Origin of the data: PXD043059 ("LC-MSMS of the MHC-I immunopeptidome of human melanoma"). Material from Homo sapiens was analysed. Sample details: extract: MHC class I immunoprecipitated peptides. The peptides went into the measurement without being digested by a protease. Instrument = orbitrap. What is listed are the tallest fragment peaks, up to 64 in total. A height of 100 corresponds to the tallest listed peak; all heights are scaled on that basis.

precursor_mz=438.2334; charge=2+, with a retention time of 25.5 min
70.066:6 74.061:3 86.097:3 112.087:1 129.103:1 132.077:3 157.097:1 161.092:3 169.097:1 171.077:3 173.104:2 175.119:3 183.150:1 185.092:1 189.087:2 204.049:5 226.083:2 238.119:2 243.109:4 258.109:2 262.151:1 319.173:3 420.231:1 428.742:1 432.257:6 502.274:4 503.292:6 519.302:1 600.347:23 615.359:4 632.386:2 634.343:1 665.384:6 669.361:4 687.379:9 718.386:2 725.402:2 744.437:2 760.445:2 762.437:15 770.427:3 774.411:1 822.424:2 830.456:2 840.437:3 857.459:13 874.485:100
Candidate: TSSPALGSR
Probability correct: 99%
Mods: none
Formula: C35H62N12O14
Matched intensity: 28%
Bond coverage: 8 of 8
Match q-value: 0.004
Peaks accounted for: 175.119 [y_1]; 262.151 [y_2]; 319.173 [y_3]; 432.257 [y_4]; 503.292 [y_5]; 600.347 [y_6]; 687.379 [y_7]; 774.411 [y_8]; 189.087 [b_2]; 171.077 [b_2-H2O]; 258.109 [b_3-H2O]; 74.061 [a_1]; 161.092 [a_2]; 70.066 [Imm-P]; 86.097 [Imm-L/I]; 112.087 [Imm-R-NH3]